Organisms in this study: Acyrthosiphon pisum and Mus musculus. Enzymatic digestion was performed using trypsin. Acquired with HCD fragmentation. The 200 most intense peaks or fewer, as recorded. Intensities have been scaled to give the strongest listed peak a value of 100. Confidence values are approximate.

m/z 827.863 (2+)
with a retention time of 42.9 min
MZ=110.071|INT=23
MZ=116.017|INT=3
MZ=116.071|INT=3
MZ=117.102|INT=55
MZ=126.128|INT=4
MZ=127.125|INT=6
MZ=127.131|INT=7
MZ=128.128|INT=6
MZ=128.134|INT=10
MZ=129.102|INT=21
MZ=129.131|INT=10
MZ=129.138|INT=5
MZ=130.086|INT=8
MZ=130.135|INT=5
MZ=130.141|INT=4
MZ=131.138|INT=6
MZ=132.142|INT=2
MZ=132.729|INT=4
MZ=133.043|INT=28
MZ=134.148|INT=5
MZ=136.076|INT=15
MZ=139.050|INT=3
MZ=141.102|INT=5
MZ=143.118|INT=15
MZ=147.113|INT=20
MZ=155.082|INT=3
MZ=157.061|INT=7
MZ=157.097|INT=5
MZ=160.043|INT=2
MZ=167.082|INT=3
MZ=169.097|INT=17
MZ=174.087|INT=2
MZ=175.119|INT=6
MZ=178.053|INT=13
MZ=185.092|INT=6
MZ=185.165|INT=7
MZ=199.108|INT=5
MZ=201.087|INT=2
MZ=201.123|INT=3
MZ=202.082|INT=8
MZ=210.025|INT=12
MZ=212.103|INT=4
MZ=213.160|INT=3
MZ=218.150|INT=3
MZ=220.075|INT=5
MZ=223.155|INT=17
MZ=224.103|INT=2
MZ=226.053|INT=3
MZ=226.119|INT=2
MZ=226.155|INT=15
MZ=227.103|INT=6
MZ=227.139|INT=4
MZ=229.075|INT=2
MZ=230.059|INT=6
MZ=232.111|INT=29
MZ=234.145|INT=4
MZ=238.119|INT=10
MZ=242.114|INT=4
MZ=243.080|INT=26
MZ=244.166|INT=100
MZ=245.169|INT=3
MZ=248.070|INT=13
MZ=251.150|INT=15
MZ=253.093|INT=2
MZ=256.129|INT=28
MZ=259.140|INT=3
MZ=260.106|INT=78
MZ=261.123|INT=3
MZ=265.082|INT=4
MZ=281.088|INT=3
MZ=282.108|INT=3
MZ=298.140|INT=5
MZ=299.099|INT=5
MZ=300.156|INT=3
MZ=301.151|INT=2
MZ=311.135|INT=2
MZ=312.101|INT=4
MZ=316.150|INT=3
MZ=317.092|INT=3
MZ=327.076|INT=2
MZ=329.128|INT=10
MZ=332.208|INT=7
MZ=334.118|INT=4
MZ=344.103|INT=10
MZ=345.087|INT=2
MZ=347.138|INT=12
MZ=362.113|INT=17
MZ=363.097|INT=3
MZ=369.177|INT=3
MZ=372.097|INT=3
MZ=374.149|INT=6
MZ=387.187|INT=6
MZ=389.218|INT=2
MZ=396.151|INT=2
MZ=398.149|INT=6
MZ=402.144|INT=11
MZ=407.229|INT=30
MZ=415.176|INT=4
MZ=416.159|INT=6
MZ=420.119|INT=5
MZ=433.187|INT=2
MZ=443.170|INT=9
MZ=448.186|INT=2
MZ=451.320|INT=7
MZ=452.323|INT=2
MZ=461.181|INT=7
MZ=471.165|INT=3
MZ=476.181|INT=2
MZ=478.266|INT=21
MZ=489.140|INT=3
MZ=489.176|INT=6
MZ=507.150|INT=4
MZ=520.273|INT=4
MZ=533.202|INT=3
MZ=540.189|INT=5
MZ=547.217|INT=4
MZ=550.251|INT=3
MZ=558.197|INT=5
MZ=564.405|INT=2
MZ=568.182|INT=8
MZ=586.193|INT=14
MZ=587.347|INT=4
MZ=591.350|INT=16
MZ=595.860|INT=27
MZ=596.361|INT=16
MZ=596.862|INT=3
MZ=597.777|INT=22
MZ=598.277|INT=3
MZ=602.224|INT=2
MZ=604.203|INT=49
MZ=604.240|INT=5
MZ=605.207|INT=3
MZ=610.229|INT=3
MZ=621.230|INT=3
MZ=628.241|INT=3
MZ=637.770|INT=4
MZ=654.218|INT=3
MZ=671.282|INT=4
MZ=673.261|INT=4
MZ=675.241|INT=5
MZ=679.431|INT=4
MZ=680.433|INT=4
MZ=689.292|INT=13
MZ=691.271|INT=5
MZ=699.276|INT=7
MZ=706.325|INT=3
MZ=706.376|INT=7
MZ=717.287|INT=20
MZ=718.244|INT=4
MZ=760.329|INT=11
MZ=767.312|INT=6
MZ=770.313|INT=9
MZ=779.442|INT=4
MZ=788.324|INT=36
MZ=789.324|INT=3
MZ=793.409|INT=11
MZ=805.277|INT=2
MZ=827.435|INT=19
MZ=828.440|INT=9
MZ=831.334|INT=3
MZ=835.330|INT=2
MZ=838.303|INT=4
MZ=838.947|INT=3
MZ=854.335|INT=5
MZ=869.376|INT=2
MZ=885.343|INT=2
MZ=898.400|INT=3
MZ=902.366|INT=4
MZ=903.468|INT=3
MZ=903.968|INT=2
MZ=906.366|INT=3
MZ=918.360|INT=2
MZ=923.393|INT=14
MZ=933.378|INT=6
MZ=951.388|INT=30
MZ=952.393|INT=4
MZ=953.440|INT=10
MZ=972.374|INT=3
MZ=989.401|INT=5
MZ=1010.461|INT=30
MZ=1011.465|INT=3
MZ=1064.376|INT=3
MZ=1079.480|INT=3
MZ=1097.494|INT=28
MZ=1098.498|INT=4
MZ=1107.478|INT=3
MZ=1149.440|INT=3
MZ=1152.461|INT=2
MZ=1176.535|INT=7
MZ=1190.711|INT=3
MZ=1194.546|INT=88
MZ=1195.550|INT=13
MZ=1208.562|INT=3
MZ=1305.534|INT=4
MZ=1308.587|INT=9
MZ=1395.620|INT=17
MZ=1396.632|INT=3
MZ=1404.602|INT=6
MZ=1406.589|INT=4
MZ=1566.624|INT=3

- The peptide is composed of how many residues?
  The peptide is 15 residues long.

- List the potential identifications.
  VC(+57.02)SNPSGC(+57.02)SDIAYPK (confident)

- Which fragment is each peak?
  y1-H2O 129.102, y1-NH3 130.086, imm C(cam) 133.043, imm Y 136.076, y1 147.113, int(PS-CO) 157.097, int(PS-H2O) 167.082, int(SN-CO) 174.087, int(PS) 185.092, int(SN) 202.082, int(NP) 212.103, int(C(+57.02)S-CO) 220.075, int(PSG-H2O) 224.103, y2-H2O 226.155, y2-NH3 227.139, int(C(+57.02)S-H2O) 230.059, a2 232.111, int(PSG) 242.114, y2 244.166, y2 iso1 245.169, int(C(+57.02)S) 248.070, b2 260.106, int(YP) 261.123, int(SDI-H2O) 298.140, int(DIA) 300.156, int(SDI) 316.150, b3-H2O 329.128, int(C(+57.02)SN-H2O) 344.103, int(C(+57.02)SD-H2O) 345.087, b3 347.138, int(C(+57.02)SN) 362.113, int(C(+57.02)SD) 363.097, int(SDIA) 387.187, y3-H2O 389.218, int(PSGC(+57.02)) 402.144, y3 407.229, int(GC(+57.02)SD) 420.119, a4 433.187, b4-H2O 443.170, b4 461.181, int(C(+57.02)SDI) 476.181, y4 478.266, int(PSGC(+57.02)S) 489.176, y5 591.350, y11²⁺ 597.777, y11²⁺ iso1 598.277, int(PSGC(+57.02)SD) 604.203, int(PSGC(+57.02)SD) iso1 605.207, b6-NH3 628.241, y6 706.376, y7 793.409, y8 953.440, y9 1010.461, y9 iso1 1011.465, b10 1064.376, y10-H2O 1079.480, y10 1097.494, y10 iso1 1098.498, y11-H2O 1176.535, y11 1194.546, y11 iso1 1195.550, y12 1308.587, y13 1395.620, y13 iso1 1396.632

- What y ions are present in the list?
  y1, y2, y3, y4, y5, y6, y7, y8, y9, y10, y11, y12 and y13.

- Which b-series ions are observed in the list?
  b2, b3, b4 and b10.

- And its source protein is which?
  Sodium/myo-inositol cotransporter 2 (Slc5a11, Q8K0E3, Mus musculus), residues 349 to 363.

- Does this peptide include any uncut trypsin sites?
  No site was missed.